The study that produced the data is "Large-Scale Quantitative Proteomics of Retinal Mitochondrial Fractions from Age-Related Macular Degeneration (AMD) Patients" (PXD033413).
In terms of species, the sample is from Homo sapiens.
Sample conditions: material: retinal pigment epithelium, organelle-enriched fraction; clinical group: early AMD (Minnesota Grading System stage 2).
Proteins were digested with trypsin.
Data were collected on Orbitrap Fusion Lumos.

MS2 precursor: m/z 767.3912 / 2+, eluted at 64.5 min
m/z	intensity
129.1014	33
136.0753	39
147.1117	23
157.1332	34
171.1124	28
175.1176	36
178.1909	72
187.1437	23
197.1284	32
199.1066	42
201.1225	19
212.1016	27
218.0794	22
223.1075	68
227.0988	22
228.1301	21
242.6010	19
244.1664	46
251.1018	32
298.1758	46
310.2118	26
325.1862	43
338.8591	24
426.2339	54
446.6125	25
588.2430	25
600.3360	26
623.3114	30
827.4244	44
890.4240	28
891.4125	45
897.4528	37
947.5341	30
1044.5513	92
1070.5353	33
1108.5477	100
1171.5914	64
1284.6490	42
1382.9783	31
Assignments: 129.1014 -> y1-H2O | 136.0753 -> imm(Y) | 147.1117 -> y1 | 171.1124 -> a2 | 199.1066 -> b2 | 298.1758 -> b3 | 310.2118 -> PIV internal | 325.1862 -> PVQ internal | 426.2339 -> b4 | 588.2430 -> y4 | 897.4528 -> y7 | 1044.5513 -> y9-CH4SO | 1108.5477 -> y9
Likeliest peptide: TPVQPNPIVYM[+15.9949]MK
Confidence: 55%
Could also be: TPVQPNPIVYMM[+15.9949]K (45%)
The doubt is over which residue is modified.
Protein: NADH dehydrogenase [ubiquinone] 1 beta subcomplex subunit 10 (NDUFB10, O96000) | Position in protein: 17-29